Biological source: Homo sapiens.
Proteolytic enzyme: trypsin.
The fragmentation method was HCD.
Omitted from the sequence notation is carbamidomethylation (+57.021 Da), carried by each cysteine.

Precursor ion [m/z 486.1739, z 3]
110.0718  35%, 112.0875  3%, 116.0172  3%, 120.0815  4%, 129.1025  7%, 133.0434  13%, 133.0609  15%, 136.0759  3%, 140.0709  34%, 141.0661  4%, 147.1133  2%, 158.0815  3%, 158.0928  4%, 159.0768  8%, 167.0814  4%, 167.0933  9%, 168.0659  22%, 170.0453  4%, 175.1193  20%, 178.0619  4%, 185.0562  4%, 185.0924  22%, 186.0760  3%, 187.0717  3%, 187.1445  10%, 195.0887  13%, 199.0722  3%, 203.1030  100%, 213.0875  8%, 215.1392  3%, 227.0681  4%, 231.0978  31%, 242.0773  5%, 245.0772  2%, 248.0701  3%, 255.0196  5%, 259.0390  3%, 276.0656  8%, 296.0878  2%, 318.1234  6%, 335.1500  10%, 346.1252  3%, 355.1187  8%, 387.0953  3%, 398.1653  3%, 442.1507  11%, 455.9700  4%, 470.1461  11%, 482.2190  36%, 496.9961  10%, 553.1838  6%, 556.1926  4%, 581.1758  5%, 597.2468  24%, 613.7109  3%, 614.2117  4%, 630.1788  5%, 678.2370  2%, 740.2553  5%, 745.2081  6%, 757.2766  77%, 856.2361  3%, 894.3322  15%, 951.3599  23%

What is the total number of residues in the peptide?
11 residues in total.

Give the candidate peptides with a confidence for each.
TEDCGHCDFCR
Confidence: 0.99

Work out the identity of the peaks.
y(1) at 175.1193 | y(2) at 335.1500 | y(3) at 482.2190 | y(4) at 597.2468 | y(5) at 757.2766 | y(6) at 894.3322 | y(7) at 951.3599 | y(8)^2+ at 556.1926 | y(9)^2+ at 613.7109 | y(10)^2+ at 678.2370 | b(2) at 231.0978 | b(3) at 346.1252 | y(1)-NH3 at 158.0928 | y(5)-NH3 at 740.2553 | b(2)-H2O at 213.0875 | a(2) at 203.1030 | internal GH-CO at 167.0933 | internal GH at 195.0887 | internal ED-H2O at 227.0681 | internal ED at 245.0772 | internal DC-CO at 248.0701 | internal DC at 276.0656 | internal CGH at 355.1187 | internal DCGH at 470.1461 | immonium H at 110.0718 | immonium R-NH3 at 112.0875 | immonium F at 120.0815 | immonium C(cam) at 133.0434 | y(9)^2+ iso1 at 614.2117

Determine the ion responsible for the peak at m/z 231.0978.
The peak at m/z 231.0978 belongs to b(2), i.e. the first 2 residues (TE), charge 1+.

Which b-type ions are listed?
b2 and b3.

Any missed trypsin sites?
None were missed.